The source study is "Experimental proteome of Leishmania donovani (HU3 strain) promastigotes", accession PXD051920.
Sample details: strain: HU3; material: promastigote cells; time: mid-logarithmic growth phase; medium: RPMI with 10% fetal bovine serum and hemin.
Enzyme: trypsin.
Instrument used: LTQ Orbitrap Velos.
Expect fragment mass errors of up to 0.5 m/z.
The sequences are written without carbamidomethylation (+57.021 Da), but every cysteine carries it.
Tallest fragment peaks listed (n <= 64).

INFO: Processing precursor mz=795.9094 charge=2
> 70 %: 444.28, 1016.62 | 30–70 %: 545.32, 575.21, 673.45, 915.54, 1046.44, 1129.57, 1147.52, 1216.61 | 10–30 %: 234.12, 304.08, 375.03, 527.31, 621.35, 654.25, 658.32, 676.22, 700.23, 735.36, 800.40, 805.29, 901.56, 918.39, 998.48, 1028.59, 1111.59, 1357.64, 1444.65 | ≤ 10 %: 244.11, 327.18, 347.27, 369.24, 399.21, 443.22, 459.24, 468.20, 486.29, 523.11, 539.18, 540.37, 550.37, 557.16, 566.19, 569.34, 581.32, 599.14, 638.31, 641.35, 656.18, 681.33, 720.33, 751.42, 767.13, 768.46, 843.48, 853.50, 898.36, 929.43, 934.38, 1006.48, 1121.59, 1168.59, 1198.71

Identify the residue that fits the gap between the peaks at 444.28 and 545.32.
For a gap of 101.04, the match is threonine (T), with residue mass 101.05.

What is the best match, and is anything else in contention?
DMGASLTELQTPISK
P(correct): 99%
Could also be: -

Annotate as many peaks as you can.
  234.12 y2+
  347.27 y3+
  444.28 y4+
  545.32 y5+
  673.45 y6+
  915.54 y8+
  1016.62 y9+
  1129.57 y10+
  1216.61 y11+
  304.08 b3+
  375.03 b4+
  575.21 b6+
  676.22 b7+
  805.29 b8+
  918.39 b9+
  1046.44 b10+
  1147.52 b11+
  1357.64 b13+
  1444.65 b14+
  527.31 y5-H2O+
  768.46 y7-H2O+
  898.36 y8-NH3+
  998.48 y9-H2O+
  1111.59 y10-H2O+
  1198.71 y11-H2O+
  557.16 b6-H2O+
  658.32 b7-H2O+

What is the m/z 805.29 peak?
m/z 805.29 is labelled b8+, which refers to the first 8 residues (DMGASLTE), charge 1+.

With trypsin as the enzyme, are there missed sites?
Zero missed sites.